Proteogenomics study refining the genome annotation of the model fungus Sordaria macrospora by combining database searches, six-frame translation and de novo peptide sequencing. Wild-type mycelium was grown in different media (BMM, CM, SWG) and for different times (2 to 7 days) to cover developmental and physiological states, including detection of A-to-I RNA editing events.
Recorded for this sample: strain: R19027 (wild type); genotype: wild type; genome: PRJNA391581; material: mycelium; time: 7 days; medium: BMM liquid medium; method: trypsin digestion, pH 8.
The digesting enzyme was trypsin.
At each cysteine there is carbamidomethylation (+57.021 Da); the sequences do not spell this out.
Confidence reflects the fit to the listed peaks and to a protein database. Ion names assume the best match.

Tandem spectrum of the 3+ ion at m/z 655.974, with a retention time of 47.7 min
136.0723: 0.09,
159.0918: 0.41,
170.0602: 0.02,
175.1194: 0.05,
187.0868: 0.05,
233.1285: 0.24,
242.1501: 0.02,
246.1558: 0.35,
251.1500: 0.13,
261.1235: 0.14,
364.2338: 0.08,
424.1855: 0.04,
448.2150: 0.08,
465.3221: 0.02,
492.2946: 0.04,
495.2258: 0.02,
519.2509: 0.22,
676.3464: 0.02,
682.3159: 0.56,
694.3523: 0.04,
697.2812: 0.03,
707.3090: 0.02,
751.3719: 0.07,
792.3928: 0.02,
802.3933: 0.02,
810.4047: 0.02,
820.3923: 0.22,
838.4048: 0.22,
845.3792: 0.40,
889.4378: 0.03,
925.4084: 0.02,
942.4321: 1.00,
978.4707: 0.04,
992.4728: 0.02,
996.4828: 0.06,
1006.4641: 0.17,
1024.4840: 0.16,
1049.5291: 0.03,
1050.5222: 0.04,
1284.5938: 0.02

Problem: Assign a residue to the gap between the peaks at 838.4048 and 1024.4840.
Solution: The gap amounts to 186.0792; the matching residue is tryptophan (W) at residue mass 186.0793.

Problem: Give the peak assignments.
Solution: {"942.43": "y8", "682.32": "y6", "159.09": "imm W", "845.38": "y7", "246.16": "y2", "233.13": "int(PY-CO)", "519.25": "y5", "820.39": "b8-H2O", "838.40": "b8", "1006.46": "b9-H2O", "1024.48": "b9", "261.12": "int(PY)", "251.15": "b2", "364.23": "b3", "448.22": "y4", "751.37": "b7", "996.48": "a9", "175.12": "y1", "694.35": "b6", "424.19": "int(PYY)", "492.29": "b4", "697.28": "int(PYYASD)", "1284.59": "b11", "925.41": "y8-NH3", "495.23": "int(PYYA)", "242.15": "int(LQ)", "810.40": "a8", "676.35": "b6-H2O"}

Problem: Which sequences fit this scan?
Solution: LHLQSDGSWPYYASDAR
ID confidence: 99%